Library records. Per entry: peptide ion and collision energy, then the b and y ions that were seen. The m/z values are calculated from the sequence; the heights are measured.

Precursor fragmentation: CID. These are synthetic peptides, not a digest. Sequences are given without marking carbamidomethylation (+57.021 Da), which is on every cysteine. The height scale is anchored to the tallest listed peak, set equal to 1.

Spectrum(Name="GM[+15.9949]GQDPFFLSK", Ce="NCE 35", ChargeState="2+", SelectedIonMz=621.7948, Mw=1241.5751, moz=[738.419, 1038.526, 853.445, 1009.445, 505.171, 234.145, 347.229, 896.361, 494.297, 593.284, 1096.477, 749.292, 390.144, 981.504, 205.064, 519.766, 641.366, 262.086, 369.713, 602.224, 491.256, 427.226, 321.186], height=[1.000, 0.766, 0.655, 0.469, 0.424, 0.303, 0.275, 0.250, 0.216, 0.210, 0.158, 0.130, 0.129, 0.090, 0.086, 0.052, 0.045, 0.039, 0.034, 0.024, 0.022, 0.008, 0.001], label=["y6", "y9", "y7", "b9", "b5", "y2", "y3", "b8", "y4", "y10²⁺", "b10", "b7", "b4", "y8", "b2", "y9²⁺", "y5", "b3", "y6²⁺", "b6", "y8²⁺", "y7²⁺", "y5²⁺"])

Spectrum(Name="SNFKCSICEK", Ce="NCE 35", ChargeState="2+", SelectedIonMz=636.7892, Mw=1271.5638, moz=[796.333, 536.252, 924.428, 436.186, 1071.496, 276.155, 462.717, 837.392, 202.082, 1126.466, 593.273, 349.151, 549.270, 419.200, 997.423, 477.246, 724.308, 563.736, 362.658], height=[1.000, 0.534, 0.341, 0.246, 0.131, 0.120, 0.103, 0.098, 0.089, 0.086, 0.084, 0.082, 0.074, 0.050, 0.044, 0.035, 0.031, 0.004, 0.002], label=["y6", "y8²⁺", "y7", "y3", "y8", "y2", "y7²⁺", "b7", "b2", "b9", "y9²⁺", "b3", "y4", "b7²⁺", "b8", "b4", "b6", "b9²⁺", "b6²⁺"])

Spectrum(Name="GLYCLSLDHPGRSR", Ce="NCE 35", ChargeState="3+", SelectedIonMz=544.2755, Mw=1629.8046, moz=[730.857, 649.325, 569.310, 512.768, 355.196, 412.710, 469.252, 607.287, 607.291, 494.207, 334.176, 171.113, 694.323, 709.385, 286.667, 475.274, 685.338, 922.434, 530.250, 572.326, 787.399, 807.407, 418.252, 1059.493, 175.119, 262.151, 824.412, 238.140], height=[1.000, 0.572, 0.380, 0.205, 0.148, 0.052, 0.046, 0.041, 0.041, 0.033, 0.032, 0.024, 0.020, 0.019, 0.015, 0.015, 0.014, 0.014, 0.009, 0.009, 0.007, 0.007, 0.005, 0.005, 0.004, 0.003, 0.001, 0.001], label=["y12²⁺", "y11²⁺", "y10²⁺", "y9²⁺", "y6²⁺", "y7²⁺", "y8²⁺", "b11²⁺", "b5", "b4", "b3", "b2", "b6", "y6", "y5²⁺", "y4", "b12²⁺", "b8", "b9²⁺", "y5", "y13²⁺", "b7", "y3", "b9", "y1", "y2", "y7", "y4²⁺"])

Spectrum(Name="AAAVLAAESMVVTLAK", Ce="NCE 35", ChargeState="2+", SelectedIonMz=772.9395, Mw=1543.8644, moz=[1048.571, 432.282, 977.534, 848.491, 1119.608, 1113.597, 761.459, 697.388, 1014.529, 531.350, 630.419, 1232.692, 497.308, 568.345, 426.271, 1214.645, 1398.766, 331.234, 915.460, 313.187, 784.420, 666.384, 1327.729, 701.902, 218.150, 1331.760, 616.850, 1402.797, 737.421, 560.308, 489.270, 1473.834], height=[1.000, 0.929, 0.913, 0.882, 0.838, 0.816, 0.551, 0.521, 0.494, 0.475, 0.451, 0.448, 0.415, 0.364, 0.286, 0.261, 0.249, 0.201, 0.136, 0.126, 0.124, 0.060, 0.057, 0.040, 0.018, 0.017, 0.013, 0.008, 0.007, 0.004, 0.001, 0.001], label=["y10", "y4", "y9", "y8", "y11", "b12", "y7", "b8", "b11", "y5", "y6", "y12", "b6", "b7", "b5", "b13", "b15", "y3", "b10", "b4", "b9", "y13²⁺", "b14", "y14²⁺", "y2", "y13", "y12²⁺", "y14", "y15²⁺", "y11²⁺", "y9²⁺", "y15"])

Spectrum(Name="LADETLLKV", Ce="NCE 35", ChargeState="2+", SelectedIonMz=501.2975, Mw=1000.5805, moz=[756.414, 442.758, 817.467, 884.509, 246.181, 643.330, 185.128, 573.397, 888.504, 359.265, 702.440, 429.198, 472.349, 300.155, 530.246, 444.755, 409.237], height=[1.000, 0.806, 0.761, 0.319, 0.292, 0.221, 0.177, 0.124, 0.124, 0.105, 0.091, 0.085, 0.081, 0.063, 0.056, 0.008, 0.006], label=["b7", "b8²⁺", "y7", "b8", "y2", "b6", "b2", "y5", "y8", "y3", "y6", "b4", "y4", "b3", "b5", "y8²⁺", "y7²⁺"])

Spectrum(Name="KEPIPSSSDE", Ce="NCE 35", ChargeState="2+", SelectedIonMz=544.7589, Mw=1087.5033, moz=[621.236, 468.282, 831.373, 941.457, 258.145, 826.430, 739.398, 652.366, 471.232, 524.183, 437.151, 263.087, 565.334, 350.119, 355.198, 734.320, 960.416, 413.719, 283.171], height=[1.000, 0.899, 0.084, 0.059, 0.040, 0.034, 0.030, 0.024, 0.023, 0.023, 0.018, 0.018, 0.017, 0.011, 0.008, 0.006, 0.002, 0.001, 0.001], label=["y6", "b4", "y8", "b9", "b2", "b8", "b7", "b6", "b9²⁺", "y5", "y4", "y2", "b5", "y3", "b3", "y7", "y9", "b8²⁺", "b5²⁺"])

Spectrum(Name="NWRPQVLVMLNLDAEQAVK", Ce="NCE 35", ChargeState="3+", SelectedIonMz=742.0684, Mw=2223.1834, moz=[732.911, 619.347, 760.384, 562.805, 987.511, 497.285, 676.369, 890.464, 873.468, 990.012, 825.943, 645.357, 790.424, 574.320, 993.563, 445.277, 781.410, 894.494, 665.855, 616.321, 550.801, 1124.603, 1100.595, 554.283, 447.751, 317.218, 1055.578, 962.538, 884.487, 1231.635, 1237.687, 246.181, 457.231, 682.342, 835.961, 391.209, 1330.703, 301.130, 494.259, 229.119, 437.237, 1351.730, 323.182, 1579.841, 1464.814], height=[1.000, 0.724, 0.639, 0.478, 0.454, 0.316, 0.298, 0.236, 0.229, 0.224, 0.210, 0.181, 0.181, 0.153, 0.141, 0.141, 0.114, 0.114, 0.103, 0.095, 0.086, 0.080, 0.075, 0.072, 0.070, 0.063, 0.060, 0.055, 0.043, 0.043, 0.041, 0.037, 0.036, 0.035, 0.027, 0.025, 0.020, 0.019, 0.016, 0.010, 0.004, 0.004, 0.003, 0.003, 0.002], label=["b12²⁺", "b10²⁺", "y7", "b9²⁺", "y9", "b8²⁺", "b11²⁺", "b15²⁺", "y8", "b17²⁺", "b14²⁺", "y6", "b13²⁺", "y5", "b8", "y4", "b6", "b7", "y12²⁺", "y11²⁺", "y10²⁺", "b9", "y10", "b4", "b7²⁺", "y3", "y18²⁺", "y17²⁺", "y16²⁺", "y11", "b10", "y2", "b3", "b5", "y15²⁺", "b6²⁺", "y12", "b2", "y9²⁺", "b3²⁺", "y8²⁺", "b11", "y6²⁺", "b13", "b12"])

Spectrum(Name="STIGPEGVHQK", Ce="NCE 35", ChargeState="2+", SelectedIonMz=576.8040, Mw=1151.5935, moz=[482.764, 568.320, 851.437, 794.416, 426.222, 878.437, 412.230, 397.711, 1006.495, 964.521, 359.193, 275.171, 533.288, 189.087, 741.378, 697.363, 511.299, 456.245, 302.171, 349.185, 642.309, 585.288, 1065.569], height=[1.000, 0.868, 0.709, 0.547, 0.459, 0.205, 0.162, 0.145, 0.124, 0.100, 0.079, 0.077, 0.073, 0.037, 0.026, 0.022, 0.022, 0.021, 0.011, 0.004, 0.003, 0.003, 0.001], label=["y9²⁺", "y5", "y8", "y7", "y8²⁺", "b9", "y3", "y7²⁺", "b10", "y9", "b4", "y2", "y10²⁺", "b2", "b8", "y6", "y4", "b5", "b3", "y6²⁺", "b7", "b6", "y10"])

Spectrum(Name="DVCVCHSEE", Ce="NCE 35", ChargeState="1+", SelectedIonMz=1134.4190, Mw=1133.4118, moz=[987.366, 858.323, 771.291, 1019.392, 661.225, 920.324, 501.194, 760.293, 634.232, 474.202, 375.133, 364.135], height=[1.000, 0.759, 0.635, 0.542, 0.452, 0.359, 0.309, 0.174, 0.080, 0.044, 0.040, 0.006], label=["b8", "b7", "b6", "y8", "y5", "y7", "y4", "y6", "b5", "b4", "b3", "y3"])

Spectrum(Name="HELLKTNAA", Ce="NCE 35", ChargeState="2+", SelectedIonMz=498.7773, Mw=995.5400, moz=[730.446, 454.253, 267.109, 859.488, 617.362, 418.735, 380.193, 493.277, 621.372, 376.183, 504.278, 836.462, 722.420, 275.135, 430.248, 161.092, 309.184, 311.190, 361.713, 907.500, 247.142], height=[1.000, 0.913, 0.584, 0.437, 0.296, 0.286, 0.259, 0.162, 0.130, 0.073, 0.068, 0.060, 0.043, 0.036, 0.024, 0.021, 0.014, 0.013, 0.008, 0.007, 0.001], label=["y7", "b8²⁺", "b2", "y8", "y6", "b7²⁺", "b3", "b4", "b5", "y4", "y5", "b7", "b6", "y3", "y8²⁺", "y2", "y6²⁺", "b5²⁺", "b6²⁺", "b8", "b4²⁺"])

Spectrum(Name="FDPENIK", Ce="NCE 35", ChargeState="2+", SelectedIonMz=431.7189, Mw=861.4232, moz=[600.335, 263.103, 300.671, 715.362, 716.325, 503.282, 374.240, 358.185, 603.241, 260.197, 147.113, 360.155, 489.198], height=[1.000, 0.478, 0.353, 0.021, 0.010, 0.009, 0.004, 0.004, 0.004, 0.003, 0.003, 0.002, 0.002], label=["y5", "b2", "y5²⁺", "y6", "b6", "y4", "y3", "y6²⁺", "b5", "y2", "y1", "b3", "b4"])